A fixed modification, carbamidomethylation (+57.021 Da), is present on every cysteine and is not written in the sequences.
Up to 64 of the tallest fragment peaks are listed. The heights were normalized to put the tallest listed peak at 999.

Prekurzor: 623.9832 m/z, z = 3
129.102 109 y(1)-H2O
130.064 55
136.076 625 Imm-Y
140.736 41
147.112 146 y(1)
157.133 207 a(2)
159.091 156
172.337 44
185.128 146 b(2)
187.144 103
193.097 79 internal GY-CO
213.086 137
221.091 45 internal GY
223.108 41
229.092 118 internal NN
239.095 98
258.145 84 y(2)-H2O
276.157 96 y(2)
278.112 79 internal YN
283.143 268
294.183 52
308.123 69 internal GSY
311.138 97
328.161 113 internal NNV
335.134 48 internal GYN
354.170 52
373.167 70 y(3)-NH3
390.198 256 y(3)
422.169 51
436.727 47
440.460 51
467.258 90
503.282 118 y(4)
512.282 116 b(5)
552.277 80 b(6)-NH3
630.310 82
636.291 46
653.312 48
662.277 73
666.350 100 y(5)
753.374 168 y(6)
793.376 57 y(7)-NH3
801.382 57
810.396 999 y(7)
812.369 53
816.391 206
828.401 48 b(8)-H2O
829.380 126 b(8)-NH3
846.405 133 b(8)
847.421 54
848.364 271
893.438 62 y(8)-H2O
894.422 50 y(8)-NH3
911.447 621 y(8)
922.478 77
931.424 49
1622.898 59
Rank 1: LANNVGYNLTGSYLNEK
Probability: 0.99
Molecular formula: C82H128N22O28
Share of listed intensity explained: 67%
Bond coverage: 11 of 16
From protein: TonB-dependent receptor (Fjoh_2248, A5FHN6)
Protein positions: 396-412
Order not fixed by the main ion series: L1-A2, N3-V5, G6-N8

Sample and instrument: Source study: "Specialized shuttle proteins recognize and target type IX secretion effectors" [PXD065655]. Organism: Flavobacterium johnsoniae. Conditions of this sample: strain: CJ1827 (streptomycin-resistant derivative of ATCC 17061); material: cell lysate; medium: Casitone Yeast Extract (CYE); extract: anti-GFP co-immunoprecipitation after DSSO cross-linking. The proteins were cleaved with trypsin. The peptides were measured on Q Exactive Plus. Processing: isotope clusters collapsed and converted to charge 1; other peaks left as measured.